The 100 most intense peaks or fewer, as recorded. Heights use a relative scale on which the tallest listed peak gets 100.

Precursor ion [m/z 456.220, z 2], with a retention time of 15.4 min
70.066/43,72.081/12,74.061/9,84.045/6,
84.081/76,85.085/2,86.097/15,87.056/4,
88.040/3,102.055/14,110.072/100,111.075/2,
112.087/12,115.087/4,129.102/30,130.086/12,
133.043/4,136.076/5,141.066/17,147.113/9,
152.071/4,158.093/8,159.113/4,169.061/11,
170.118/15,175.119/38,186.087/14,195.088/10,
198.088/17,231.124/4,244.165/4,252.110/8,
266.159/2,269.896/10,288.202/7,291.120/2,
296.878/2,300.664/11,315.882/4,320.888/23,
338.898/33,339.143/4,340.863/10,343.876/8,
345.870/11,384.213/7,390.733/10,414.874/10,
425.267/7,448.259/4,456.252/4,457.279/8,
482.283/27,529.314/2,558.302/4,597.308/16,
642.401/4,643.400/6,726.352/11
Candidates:
  ANEDGHIR, 0.99
PTMs: none; Calculated monoisotopic mass: 910.4257 Da; Backbone bonds with an ion: 6 of 7; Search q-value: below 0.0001; Measured neutral mass: 910.425 Da; Residues the ladder does not order: A1-N2
Labelled peaks: 84.05: E-18 immonium; 86.10: L/I immonium; 87.06: N immonium; 88.04: D immonium; 102.06: E immonium; 110.07: H immonium; 111.08: H immonium isotope; 112.09: R-17 immonium; 158.09: a2; 169.06: b2-17; 175.12: y1; 186.09: b2; 288.20: y2; 425.27: y3; 482.28: y4; 597.31: y5; 726.35: y6

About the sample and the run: Sample from Arabidopsis thaliana. Sample details: strain: Col-0; material: roots; treatment: naphthyl acetic acid; dose: 5 µM; time: 3 days after treatment (17 days growth); medium: 0.3x Murashige and Skoog, 1% sucrose, liquid; extract: anti-GFP co-immunoprecipitation of crosslinked microsomes. Proteins were proteolysed with trypsin. MS used: Q Exactive.